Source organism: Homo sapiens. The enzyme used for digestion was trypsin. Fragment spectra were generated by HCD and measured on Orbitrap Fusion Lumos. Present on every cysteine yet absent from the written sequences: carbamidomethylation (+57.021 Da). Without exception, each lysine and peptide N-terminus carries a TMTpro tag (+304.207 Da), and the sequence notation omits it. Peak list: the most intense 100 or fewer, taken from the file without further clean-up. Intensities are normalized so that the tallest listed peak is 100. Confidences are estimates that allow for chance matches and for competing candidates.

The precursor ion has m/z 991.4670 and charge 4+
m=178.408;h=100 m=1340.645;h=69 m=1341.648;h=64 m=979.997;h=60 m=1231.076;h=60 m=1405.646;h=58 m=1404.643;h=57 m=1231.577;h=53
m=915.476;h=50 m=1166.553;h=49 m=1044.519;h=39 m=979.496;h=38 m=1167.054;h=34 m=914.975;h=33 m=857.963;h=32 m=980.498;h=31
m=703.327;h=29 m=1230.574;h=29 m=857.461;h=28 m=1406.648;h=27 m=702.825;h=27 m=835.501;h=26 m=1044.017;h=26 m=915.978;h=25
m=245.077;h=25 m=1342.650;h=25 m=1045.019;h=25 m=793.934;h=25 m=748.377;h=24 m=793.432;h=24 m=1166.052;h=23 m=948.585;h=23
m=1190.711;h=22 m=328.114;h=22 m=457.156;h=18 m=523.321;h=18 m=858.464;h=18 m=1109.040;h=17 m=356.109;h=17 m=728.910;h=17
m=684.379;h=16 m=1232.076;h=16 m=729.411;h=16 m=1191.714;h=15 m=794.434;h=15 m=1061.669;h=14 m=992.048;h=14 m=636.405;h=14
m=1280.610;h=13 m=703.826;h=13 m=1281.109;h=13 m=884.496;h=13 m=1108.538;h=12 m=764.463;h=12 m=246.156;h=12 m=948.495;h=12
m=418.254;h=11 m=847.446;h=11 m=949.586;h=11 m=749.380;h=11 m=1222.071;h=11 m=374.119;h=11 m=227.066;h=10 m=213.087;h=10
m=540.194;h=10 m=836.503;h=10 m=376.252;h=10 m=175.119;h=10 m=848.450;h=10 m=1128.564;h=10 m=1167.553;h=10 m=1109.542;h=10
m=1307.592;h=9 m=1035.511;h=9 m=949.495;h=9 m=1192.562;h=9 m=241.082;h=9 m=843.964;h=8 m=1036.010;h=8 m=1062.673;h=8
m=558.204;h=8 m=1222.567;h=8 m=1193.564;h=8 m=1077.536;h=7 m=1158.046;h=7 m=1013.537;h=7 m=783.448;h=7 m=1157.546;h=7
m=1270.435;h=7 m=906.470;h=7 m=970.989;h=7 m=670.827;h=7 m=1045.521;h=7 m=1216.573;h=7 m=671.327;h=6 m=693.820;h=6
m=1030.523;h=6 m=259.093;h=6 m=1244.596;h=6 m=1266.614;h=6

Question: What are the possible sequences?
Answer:
#1 AFLQAILEHEEQDEEEDEVPDDETVNQM(+15.99)IAR (0.99)

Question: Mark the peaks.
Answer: 175.119: y1 | 213.087: int(PD) | 227.066: int(DE-18) | 241.082: int(EE-18) | 245.077: int(DE) | 246.156: y2 | 259.093: int(EE) | 328.114: int(PDD) | 356.109: int(DEE-18) | 374.119: int(DEE) | 376.252: b1 | 457.156: int(PDDE) | 523.321: b2 | 558.204: int(PDDET) | 636.405: b3 | 670.827: y12-64^2 | 671.327: y12-64^2+i | 684.379: y6-64 | 693.820: y12-18^2 | 702.825: y12^2 | 703.327: y12^2+i | 703.826: y12^2+2i | 728.910: b10^2 | 729.411: b10^2+i | 748.377: y6 | 749.380: y6+i | 764.463: b4 | 783.448: y7-64 | 793.432: b11^2 | 793.934: b11^2+i | 794.434: b11^2+2i | 835.501: b5 | 836.503: b5+i | 847.446: y7 | 848.450: y7+i | 857.461: b12^2 | 857.963: b12^2+i | 858.464: b12^2+2i | 884.496: y8-64 | 914.975: b13^2 | 915.476: b13^2+i | 915.978: b13^2+2i | 948.495: y8 | 948.585: b6 | 949.495: y8+i | 949.586: b6+i | 970.989: b14-17^2 | 979.496: b14^2 | 979.997: b14^2+i | 980.498: b14^2+2i | 1013.537: y9-64 | 1035.511: b15-17^2 | 1036.010: b15-17^2+i | 1044.017: b15^2 | 1044.519: b15^2+i | 1045.019: b15^2+2i | 1045.521: b15^2+3i | 1061.669: b7 | 1062.673: b7+i | 1077.536: y9 | 1108.538: b16^2 | 1109.040: b16^2+i | 1109.542: b16^2+2i | 1128.564: y10-64 | 1157.546: b17-17^2 | 1158.046: b17-17^2+i | 1166.052: b17^2 | 1166.553: b17^2+i | 1167.054: b17^2+2i | 1167.553: b17^2+3i | 1190.711: b8 | 1191.714: b8+i | 1192.562: y10 | 1193.564: y10+i | 1222.071: b18-17^2 | 1222.567: b18-17^2+i | 1230.574: b18^2 | 1231.076: b18^2+i | 1231.577: b18^2+2i | 1232.076: b18^2+3i | 1307.592: y11 | 1340.645: y12-64 | 1341.648: y12-64+i | 1342.650: y12-64+2i | 1404.643: y12 | 1405.646: y12+i | 1406.648: y12+2i